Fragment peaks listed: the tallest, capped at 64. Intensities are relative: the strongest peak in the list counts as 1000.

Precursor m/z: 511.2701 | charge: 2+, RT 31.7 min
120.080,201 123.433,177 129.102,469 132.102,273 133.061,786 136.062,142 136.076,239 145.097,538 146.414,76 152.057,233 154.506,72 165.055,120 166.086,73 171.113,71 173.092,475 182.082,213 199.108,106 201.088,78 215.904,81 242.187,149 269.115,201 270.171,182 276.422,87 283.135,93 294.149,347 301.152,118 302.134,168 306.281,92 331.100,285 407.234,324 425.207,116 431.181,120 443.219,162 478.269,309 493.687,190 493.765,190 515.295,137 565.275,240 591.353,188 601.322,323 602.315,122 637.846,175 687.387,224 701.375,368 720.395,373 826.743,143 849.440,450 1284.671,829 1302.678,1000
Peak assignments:
| m/z | ion |
|---|---|
| 294.149 | y2 +KM(ox) |
| 407.234 | y3 +L |
| 478.269 | y4 +A |
| 591.353 | y5 +I |
| 720.395 | y6 +E |
| 849.440 | y7 +E |
| 173.092 | b2 +TA |
| 302.134 | b3 +E |
| 431.181 | b4 +E |
| 145.097 | a2 |
Peptide: TAEEIALKM(ox)
Match confidence: very high, 99%
Next best: n/a
Chemical formula: C43H76N10O16S
Calculated mass: 1020.5161 Da
Error: +9.3 ppm
Share of listed intensity explained: 27%
Bond coverage: 6 of 8
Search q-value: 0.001
From protein: KRR1 small subunit processome component homolog (KRR1, Q13601)
Location: 362-370
Observed mass: 1020.526 Da
Order not fixed by the main ion series: T1-A2, K8-M9

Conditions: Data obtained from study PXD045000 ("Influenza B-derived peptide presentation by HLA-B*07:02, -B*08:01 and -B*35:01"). Species: Homo sapiens. Sample details: strain: C1R.B*35:01; material: B-lymphoblastoid cells; genotype: transfected with HLA-B*35:01; treatment: uninfected; extract: HLA class I peptides immunopurified with W6/32 antibody; fraction: pool 9. No protease step here; the peptides were measured undigested. For these measurements the instrument was Q Exactive.